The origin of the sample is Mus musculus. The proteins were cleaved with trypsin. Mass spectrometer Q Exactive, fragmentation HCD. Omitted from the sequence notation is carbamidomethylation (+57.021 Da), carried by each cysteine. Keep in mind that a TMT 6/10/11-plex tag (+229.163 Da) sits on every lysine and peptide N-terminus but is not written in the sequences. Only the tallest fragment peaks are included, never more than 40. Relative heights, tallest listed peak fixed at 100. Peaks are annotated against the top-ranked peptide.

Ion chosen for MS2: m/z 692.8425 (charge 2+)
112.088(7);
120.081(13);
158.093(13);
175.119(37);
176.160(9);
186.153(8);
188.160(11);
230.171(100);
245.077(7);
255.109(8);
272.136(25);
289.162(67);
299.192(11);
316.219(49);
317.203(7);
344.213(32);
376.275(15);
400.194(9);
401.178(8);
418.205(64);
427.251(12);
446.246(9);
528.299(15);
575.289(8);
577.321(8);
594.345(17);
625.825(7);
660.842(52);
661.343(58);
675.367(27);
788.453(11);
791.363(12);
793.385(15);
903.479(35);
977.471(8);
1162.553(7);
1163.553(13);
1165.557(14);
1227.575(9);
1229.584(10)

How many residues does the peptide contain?
Its length is 9 residues.

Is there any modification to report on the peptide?
Yes, it carries oxidation on M2.

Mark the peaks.
mz,ion
175.119,y(1)
289.162,y(2)
418.205,y(3)
793.385,y(6)
344.213,b(1)
158.093,y(1)-NH3
272.136,y(2)-NH3
400.194,y(3)-H2O
401.178,y(3)-NH3
977.471,y(8)-CH4SO
427.251,b(2)-CH4SO
528.299,b(3)-CH4SO
675.367,b(4)-CH4SO
788.453,b(5)-CH4SO
903.479,b(6)-CH4SO
316.219,a(1)
660.842,p-CH4SO++
112.088,R-NH3 immonium
120.081,F immonium
230.171,cleaved tag
661.343,p-CH4SO++ iso1

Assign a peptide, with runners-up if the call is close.
NM[Oxidation]TFIDENR
How sure: confident

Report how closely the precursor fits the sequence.
That is an error of +3.5 ppm, since the calculated m/z is 692.8401.

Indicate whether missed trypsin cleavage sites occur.
No site was missed.